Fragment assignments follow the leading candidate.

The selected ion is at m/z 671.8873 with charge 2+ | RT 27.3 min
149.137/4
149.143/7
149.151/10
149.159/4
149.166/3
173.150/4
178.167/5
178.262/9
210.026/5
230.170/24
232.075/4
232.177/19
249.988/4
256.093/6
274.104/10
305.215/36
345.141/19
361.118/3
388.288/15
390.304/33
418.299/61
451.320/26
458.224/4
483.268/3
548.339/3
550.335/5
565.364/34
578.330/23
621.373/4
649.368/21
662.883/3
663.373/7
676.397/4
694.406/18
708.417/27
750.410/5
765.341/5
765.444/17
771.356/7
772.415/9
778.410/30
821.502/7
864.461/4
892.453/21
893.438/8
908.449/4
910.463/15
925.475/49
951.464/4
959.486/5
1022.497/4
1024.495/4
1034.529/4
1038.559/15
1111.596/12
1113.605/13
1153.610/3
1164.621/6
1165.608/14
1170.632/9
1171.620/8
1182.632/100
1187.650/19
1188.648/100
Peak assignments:
ion	m/z
y_1 +K[TMTpro]	451.320
y_3 +GG	565.364
y_4 +E	694.406
y_5 +A	765.444
y_6 +C[Carbamidomethyl]	925.475
b_1 +[TMTpro]-L	418.299
b_2 +C[Carbamidomethyl]	578.330
b_3 +A	649.368
b_4 +E	778.410
b_6 +GG	892.453
y_3-NH3	548.339
y_4-H2O	676.397
y_6-NH3	908.449
a_1	390.304
a_2	550.335
a_3	621.373
a_4	750.410
a_6	864.461
p-H2O++	662.883
p-NH3++	663.373
internal C[Carbamidomethyl]AE	361.118
whole tag	305.215
Best candidate: [TMTpro]-LC[Carbamidomethyl]AEGGK[TMTpro]
Probability: 0.65
Could also be: [TMTpro]-C[Carbamidomethyl]LAEGGK[TMTpro] (0.05); something unlisted (0.30)
Two adjacent residues could be the other way round.

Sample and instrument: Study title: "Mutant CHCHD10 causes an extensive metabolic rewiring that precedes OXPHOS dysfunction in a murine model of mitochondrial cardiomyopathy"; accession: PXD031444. Species of origin: Mus musculus. Conditions of this sample: material: heart. Cleavage enzyme: trypsin. Tandem mass spectra were obtained on Orbitrap Fusion Lumos by means of HCD fragmentation.